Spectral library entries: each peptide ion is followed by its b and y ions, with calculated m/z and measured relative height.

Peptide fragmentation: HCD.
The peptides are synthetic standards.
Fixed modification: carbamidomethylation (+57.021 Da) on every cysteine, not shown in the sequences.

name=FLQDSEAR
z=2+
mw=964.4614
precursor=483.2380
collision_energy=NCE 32
1. 175.119; 80 = y1
2. 231.619; 20 = y4 2+
3. 246.156; 240 = y2
4. 261.160; 120 = b2
5. 353.162; 20 = y6 2+
6. 375.199; 40 = y3
7. 389.218; 10 = b3
8. 409.704; 20 = y7 2+
9. 462.231; 370 = y4
10. 577.258; 450 = y5
11. 705.316; 999 = y6
12. 818.400; 150 = y7
END

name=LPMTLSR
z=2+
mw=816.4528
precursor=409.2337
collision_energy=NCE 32
1. 175.119; 80 = y1
2. 211.144; 70 = b2
3. 262.151; 50 = y2
4. 352.692; 609 = y6 2+
5. 375.235; 110 = y3
6. 476.283; 929 = y4
7. 607.323; 999 = y5
8. 704.376; 529 = y6
END

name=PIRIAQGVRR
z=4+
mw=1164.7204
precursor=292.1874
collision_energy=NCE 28
1. 175.119; 60 = y1
2. 184.126; 10 = b3 2+
3. 244.159; 20 = y4 2+
4. 308.188; 30 = y5 2+
5. 319.202; 130 = y8 3+
6. 343.706; 60 = y6 2+
7. 356.896; 999 = y9 3+
8. 400.248; 90 = y7 2+
END

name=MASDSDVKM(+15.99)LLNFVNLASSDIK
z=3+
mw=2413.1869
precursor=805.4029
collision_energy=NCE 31
1. 147.113; 280 = y1
2. 203.085; 480 = b2
3. 260.197; 340 = y2
4. 405.144; 120 = b4
5. 462.256; 170 = y4
6. 491.204; 60 = b9 2+
7. 547.746; 120 = b10 2+
8. 549.288; 340 = y5
9. 604.320; 160 = y11 2+
10. 620.325; 480 = y6
11. 661.310; 220 = b12 2+
12. 706.271; 90 = b7
13. 733.409; 280 = y7
14. 734.844; 270 = b13 2+
15. 834.366; 120 = b8
16. 847.452; 999 = y8
17. 946.520; 460 = y9
18. 981.402; 80 = b9
19. 1005.532; 120 = y18 2+
20. 1063.046; 60 = y19 2+
21. 1093.589; 290 = y10
22. 1106.562; 210 = y20 2+
23. 1142.080; 120 = y21 2+
24. 1207.632; 529 = y11
END